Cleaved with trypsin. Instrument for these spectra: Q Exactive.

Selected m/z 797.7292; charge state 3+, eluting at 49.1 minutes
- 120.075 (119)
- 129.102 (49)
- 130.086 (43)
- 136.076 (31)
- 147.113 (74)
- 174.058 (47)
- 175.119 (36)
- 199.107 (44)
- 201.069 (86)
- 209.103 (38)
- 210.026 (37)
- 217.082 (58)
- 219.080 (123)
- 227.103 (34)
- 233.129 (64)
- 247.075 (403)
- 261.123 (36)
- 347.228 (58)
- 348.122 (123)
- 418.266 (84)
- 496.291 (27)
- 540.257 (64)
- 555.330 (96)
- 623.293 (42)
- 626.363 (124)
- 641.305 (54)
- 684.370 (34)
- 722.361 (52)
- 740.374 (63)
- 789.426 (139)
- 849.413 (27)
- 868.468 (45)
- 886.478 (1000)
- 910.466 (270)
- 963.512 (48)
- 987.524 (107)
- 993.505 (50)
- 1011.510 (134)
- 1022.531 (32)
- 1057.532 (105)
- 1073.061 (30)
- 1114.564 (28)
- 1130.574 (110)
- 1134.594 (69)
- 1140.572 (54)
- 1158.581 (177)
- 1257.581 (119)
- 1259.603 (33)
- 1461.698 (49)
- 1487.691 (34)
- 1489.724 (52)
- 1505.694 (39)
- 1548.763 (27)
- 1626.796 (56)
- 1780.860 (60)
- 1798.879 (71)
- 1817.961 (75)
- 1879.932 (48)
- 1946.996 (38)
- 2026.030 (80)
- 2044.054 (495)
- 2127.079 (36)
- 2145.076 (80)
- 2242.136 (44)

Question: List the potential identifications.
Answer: MDTPELRPTTDFTPYAHATVK
Posterior probability: 0.99
Alternative assignments: none

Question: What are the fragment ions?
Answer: 886.478 y_8 | 2044.054 y_18 | 247.075 b_2 | 789.426 y_7 | 626.363 y_6 | 219.080 a_2 | 348.122 b_3 | 1257.581 b_11 | 1130.574 y_20++ | 987.524 y_9 | 555.330 y_5 | 418.266 y_4 | 2145.076 y_19 | 2026.030 y_18-H2O | 1817.961 y_16 | 147.113 y_1 | 1134.594 y_10 | 233.129 int. PY-CO | 540.257 int. PYAHA | 347.228 y_3 | 217.082 int. DT | 641.305 int. PYAHAT | 129.102 y_1-H2O | 868.468 y_8-H2O | 2242.136 y_20-H2O | 199.107 int. TP | 130.086 y_1-NH3 | 1505.694 b_13 | 209.103 int. AH | 1946.996 y_17 | 261.123 int. PY | 2127.079 y_19-H2O | 1487.691 b_13-H2O | 227.103 int. PE | 1022.531 y_18++ | 136.076 Imm-Y | 1073.061 y_19++ | 496.291 int. PELR | 1548.763 y_14

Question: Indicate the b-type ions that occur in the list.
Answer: b2, b3, b11 and b13.

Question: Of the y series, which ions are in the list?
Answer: y1, y3, y4, y5, y6, y7, y8, y9, y10, y14, y16, y17, y18, y19 and y20.

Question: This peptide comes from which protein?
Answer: Methane monooxygenase (MELA_02441, A0A564ZMG2), residues 262 to 282.

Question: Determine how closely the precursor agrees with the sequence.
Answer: The error is +3.4 ppm, given a calculated m/z of 797.7265.